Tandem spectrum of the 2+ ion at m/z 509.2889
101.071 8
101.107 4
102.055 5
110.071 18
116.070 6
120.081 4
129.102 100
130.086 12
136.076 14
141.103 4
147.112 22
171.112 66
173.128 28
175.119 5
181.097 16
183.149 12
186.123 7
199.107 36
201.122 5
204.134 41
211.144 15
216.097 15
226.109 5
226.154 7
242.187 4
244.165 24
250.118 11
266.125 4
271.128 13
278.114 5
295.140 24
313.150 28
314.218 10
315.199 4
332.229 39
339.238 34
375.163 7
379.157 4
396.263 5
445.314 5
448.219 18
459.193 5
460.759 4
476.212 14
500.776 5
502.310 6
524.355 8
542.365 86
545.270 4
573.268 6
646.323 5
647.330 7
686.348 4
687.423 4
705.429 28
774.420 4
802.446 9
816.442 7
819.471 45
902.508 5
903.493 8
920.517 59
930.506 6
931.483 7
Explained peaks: 147.11 [y1], 204.13 [y2], 332.23 [y3], 445.31 [y4], 542.37 [y5], 705.43 [y6], 819.47 [y7], 920.52 [y8], 460.76 [y8++], 199.11 [b2], 313.15 [b3], 476.21 [b4], 573.27 [b5], 686.35 [b6], 129.10 [y1-H2O], 130.09 [y1-NH3], 186.12 [y2-H2O], 314.22 [y3-H2O], 315.20 [y3-NH3], 802.45 [y7-NH3], 902.51 [y8-H2O], 903.49 [y8-NH3], 181.10 [b2-H2O], 295.14 [b3-H2O], 171.11 [a2], 448.22 [a4], 545.27 [a5], 500.78 [parent-NH3++], 183.15 [PI-CO internal], 211.14 [PI internal], 216.10 [TN internal], 242.19 [IK internal], 250.12 [NY-CO internal], 278.11 [NY internal], 339.24 [PIK internal], 375.16 [NYP internal], 396.26 [PIKG internal], 101.11 [immonium K], 136.08 [immonium Y]
Putative peptide: PTNYPIKGK
ID confidence: confident
Other possibilities: none close
Modified residues: none; Calculated monoisotopic mass: 1016.5655 Da; Cleavages seen: 8 of 8; Peptide ends: one end was not made by the enzyme

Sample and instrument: For digestion, trypsin was used. Run on Orbitrap Exploris 480.